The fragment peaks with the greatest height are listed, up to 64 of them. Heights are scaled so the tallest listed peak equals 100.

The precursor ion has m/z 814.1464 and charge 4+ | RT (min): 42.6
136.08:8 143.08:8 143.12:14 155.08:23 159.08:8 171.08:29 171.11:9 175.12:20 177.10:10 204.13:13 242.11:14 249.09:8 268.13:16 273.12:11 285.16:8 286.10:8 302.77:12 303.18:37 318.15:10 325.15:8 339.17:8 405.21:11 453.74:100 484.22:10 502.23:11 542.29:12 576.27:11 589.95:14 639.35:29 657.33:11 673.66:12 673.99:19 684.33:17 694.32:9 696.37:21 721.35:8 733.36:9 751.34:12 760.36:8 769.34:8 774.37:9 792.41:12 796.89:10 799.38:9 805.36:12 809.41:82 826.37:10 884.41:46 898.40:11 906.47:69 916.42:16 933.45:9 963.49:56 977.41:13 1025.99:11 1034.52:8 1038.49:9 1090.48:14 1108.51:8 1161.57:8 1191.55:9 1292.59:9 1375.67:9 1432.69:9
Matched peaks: y2 at 204.13; y6 at 542.29; y7 at 639.35; y8 at 696.37; y9 at 809.41; y9^2 at 405.21; y10 at 906.47; y10^2 at 453.74; y11 at 963.49; y12 at 1034.52; b4 at 273.12; b10 at 769.34; b11 at 916.42; b17^2 at 721.35; b19^2 at 799.38; b9-18 at 694.32; b10-18 at 751.34; b11-18 at 898.40; internal AA at 143.08; internal GP at 155.08; internal SA at 159.08; internal P[+15.9949]G at 171.08; internal P[+15.9949]GA at 242.11; internal GPP[+15.9949] at 268.13; internal GFP[+15.9949] at 318.15; internal GPP[+15.9949]G at 325.15; internal AGPP[+15.9949] at 339.17
Proposed sequence: GSAGPP[+15.9949]GATGFP[+15.9949]GAAGRVGP[+15.9949]PGPSGNAGPP[+15.9949]GPP[+15.9949]GPAGK (20%) or GSAGP[+15.9949]PGATGFP[+15.9949]GAAGRVGPP[+15.9949]GPSGNAGPP[+15.9949]GPP[+15.9949]GPAGK (20%)
Positional isomers that this scan does not fully resolve.
Measured neutral mass: 3252.556 Da

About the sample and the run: The sample derives from Homo sapiens. Sample conditions: material: dental calculus; extract: demineralized, SP3 protein extraction. Proteins were subjected to digestion with trypsin. The peptides were measured on Q Exactive.